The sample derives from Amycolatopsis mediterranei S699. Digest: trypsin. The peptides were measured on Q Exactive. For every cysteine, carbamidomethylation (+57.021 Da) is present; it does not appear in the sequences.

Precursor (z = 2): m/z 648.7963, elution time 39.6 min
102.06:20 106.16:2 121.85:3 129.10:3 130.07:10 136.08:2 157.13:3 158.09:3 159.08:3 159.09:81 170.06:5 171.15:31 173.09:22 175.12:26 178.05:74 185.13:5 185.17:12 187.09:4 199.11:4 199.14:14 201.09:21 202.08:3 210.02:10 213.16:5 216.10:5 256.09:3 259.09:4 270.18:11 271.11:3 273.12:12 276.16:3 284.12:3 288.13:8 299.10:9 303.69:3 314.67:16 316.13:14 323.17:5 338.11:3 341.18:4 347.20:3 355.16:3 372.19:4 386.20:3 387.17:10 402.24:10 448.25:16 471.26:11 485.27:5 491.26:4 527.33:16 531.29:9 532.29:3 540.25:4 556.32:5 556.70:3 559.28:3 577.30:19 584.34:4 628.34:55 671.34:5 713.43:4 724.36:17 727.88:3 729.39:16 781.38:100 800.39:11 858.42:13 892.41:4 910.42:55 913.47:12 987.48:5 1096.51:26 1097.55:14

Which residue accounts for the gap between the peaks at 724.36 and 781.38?
The residue matching the gap of 57.02 is glycine (G), residue mass 57.02.

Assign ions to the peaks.
175.12: y1
276.16: y2
347.20: y3
448.25: y4
577.30: y5
724.36: y6
781.38: y7
910.42: y8
1096.51: y9
201.09: b2
387.17: b3
158.09: y1-NH3
559.28: y5-H2O
892.41: y8-H2O
540.25: y9-NH3^2
173.09: a2
288.13: internal-EW-CO
316.13: internal-EW
102.06: imm(E)
159.09: imm(W)

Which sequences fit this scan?
1. AEWEGFETATR (very strong)
Likely also present: VVSNAIVDSAEETPEGAVR, 3+, precursor 648.33. Ions: b2 199.14, y4 402.24, b5 471.26, y5 531.29, b6 584.34, y6 628.34, y7 729.39, y9 987.48